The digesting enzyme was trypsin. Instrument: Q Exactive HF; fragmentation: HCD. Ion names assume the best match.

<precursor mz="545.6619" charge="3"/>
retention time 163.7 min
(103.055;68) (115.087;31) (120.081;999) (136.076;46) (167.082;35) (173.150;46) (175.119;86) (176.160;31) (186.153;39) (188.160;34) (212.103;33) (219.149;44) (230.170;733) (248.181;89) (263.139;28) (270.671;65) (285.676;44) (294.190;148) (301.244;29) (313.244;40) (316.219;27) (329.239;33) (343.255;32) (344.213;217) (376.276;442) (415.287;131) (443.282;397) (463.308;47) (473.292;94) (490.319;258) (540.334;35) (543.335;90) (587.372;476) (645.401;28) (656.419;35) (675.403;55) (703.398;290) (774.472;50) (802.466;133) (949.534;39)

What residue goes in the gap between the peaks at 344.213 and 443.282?
The spacing of 99.069 matches valine (V), whose residue mass is 99.068.

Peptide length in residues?
The peptide has 10 residues.

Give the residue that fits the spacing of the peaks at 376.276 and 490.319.
The gap comes to 114.043. The residue that fits is asparagine (N), residue mass 114.043.

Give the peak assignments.
376.276 = y1 +K[TMT6plex], 490.319 = y2 +N, 587.372 = y3 +P, 294.190 = y3^2+, 344.213 = b1 +[TMT6plex]-N, 443.282 = b2 +V, 540.334 = b3 +P, 703.398 = b4 +Y, 802.466 = b5 +V, 949.534 = b6 +F, 473.292 = y2-NH3, 285.676 = y3-NH3^2+, 316.219 = a1, 415.287 = a2, 675.403 = a4, 774.472 = a5, 212.103 = int. PN, 263.139 = int. YV, 120.081 = F immonium, 136.076 = Y immonium, 230.170 = cleaved tag

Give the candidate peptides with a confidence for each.
[TMT6plex]-NVPYVFVPNK[TMT6plex], very strong, 99%

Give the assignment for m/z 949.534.
m/z: 949.534 | Ion: b6 | Description: the first 6 residues (NVPYVF), charge 1+

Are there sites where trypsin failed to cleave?
No missed cleavages.